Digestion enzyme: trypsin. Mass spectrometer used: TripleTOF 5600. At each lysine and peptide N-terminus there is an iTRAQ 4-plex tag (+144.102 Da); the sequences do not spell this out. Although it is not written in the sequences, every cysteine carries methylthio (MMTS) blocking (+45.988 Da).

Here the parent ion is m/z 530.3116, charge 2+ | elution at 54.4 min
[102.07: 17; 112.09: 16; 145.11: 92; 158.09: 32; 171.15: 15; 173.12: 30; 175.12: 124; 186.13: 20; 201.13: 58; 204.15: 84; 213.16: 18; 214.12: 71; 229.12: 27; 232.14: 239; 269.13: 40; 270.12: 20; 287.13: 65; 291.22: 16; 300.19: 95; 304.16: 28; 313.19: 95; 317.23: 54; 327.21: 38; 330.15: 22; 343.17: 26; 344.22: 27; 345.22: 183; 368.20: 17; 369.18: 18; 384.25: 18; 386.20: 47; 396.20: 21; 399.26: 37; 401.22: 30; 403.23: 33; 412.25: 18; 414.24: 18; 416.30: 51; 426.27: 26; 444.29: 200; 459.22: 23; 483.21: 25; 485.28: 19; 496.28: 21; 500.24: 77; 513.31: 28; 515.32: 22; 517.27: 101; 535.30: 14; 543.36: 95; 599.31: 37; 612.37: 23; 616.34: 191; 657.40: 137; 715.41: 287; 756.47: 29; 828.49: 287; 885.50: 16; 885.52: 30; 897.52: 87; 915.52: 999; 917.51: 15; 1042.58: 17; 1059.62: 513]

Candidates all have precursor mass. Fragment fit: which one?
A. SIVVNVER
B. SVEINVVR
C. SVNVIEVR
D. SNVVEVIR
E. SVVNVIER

It's A: SIVVNVER. The counts of b and y ions that match are 14 for A, 4 for B, 6 for C, 4 for D and 6 for E.

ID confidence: 99%
Assigned peaks: intact tag (145.11) | y1-NH3 (158.09) | y1 (175.12) | a1 (204.15) | internal-IV (213.16) | internal-VE (229.12) | b1 (232.14) | y2-NH3 (287.13) | y2 (304.16) | internal-VVN (313.19) | a2 (317.23) | b2-H2O (327.21) | b2 (345.22) | y3-NH3 (386.20) | y3 (403.23) | internal-VVNV (412.25) | a3 (416.30) | internal-IVVN (426.27) | b3 (444.29) | y4-NH3 (500.24) | y4 (517.27) | b4 (543.36) | y5-NH3 (599.31) | y5 (616.34) | b5 (657.40) | y6 (715.41) | b6 (756.47) | y7 (828.49) | b7 (885.52) | precursor (1059.62)